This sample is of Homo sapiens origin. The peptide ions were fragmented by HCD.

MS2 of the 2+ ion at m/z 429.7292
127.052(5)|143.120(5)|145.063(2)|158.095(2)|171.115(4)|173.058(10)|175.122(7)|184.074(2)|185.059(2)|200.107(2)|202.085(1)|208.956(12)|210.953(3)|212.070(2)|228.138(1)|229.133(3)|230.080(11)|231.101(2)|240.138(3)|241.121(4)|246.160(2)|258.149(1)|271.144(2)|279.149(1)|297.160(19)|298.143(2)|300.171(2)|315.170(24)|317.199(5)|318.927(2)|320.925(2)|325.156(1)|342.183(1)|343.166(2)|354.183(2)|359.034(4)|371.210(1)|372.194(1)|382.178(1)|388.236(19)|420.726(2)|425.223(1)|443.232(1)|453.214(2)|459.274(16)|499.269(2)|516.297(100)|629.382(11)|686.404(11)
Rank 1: (carb)-EGLGAAAAR - 99%
Modifications: carbamylation on the N-terminus | Cleavages seen: 8 of 8 | Neutral mass: 857.444 Da | Residues whose order the peaks leave open: none
Assigned peaks: 516.297 -> y(6)+, 315.170 -> a(3)+, 388.236 -> y(4)+, 459.274 -> y(5)+, 686.404 -> y(8)+, 230.080 -> b(2)+, 629.382 -> y(7)+, 173.058 -> b(1)+, 175.122 -> y(1)+, 317.199 -> y(3)+, 143.120 -> int. GL-CO, 171.115 -> int. GL, 229.133 -> y(2)-NH3+, 499.269 -> y(6)-NH3+, 145.063 -> a(1)+, 246.160 -> y(2)+, 300.171 -> y(3)-NH3+, 200.107 -> int. GAA, 343.166 -> b(3)+, 271.144 -> int. GAAA, 158.095 -> y(1)-NH3+, 453.214 -> b(5)-H2O+, 420.726 -> precursor-H2O++, 212.070 -> b(2)-H2O+, 325.156 -> b(3)-H2O+, 382.178 -> b(4)-H2O+, 202.085 -> a(2)+, 228.138 -> int. GLG, 371.210 -> y(4)-NH3+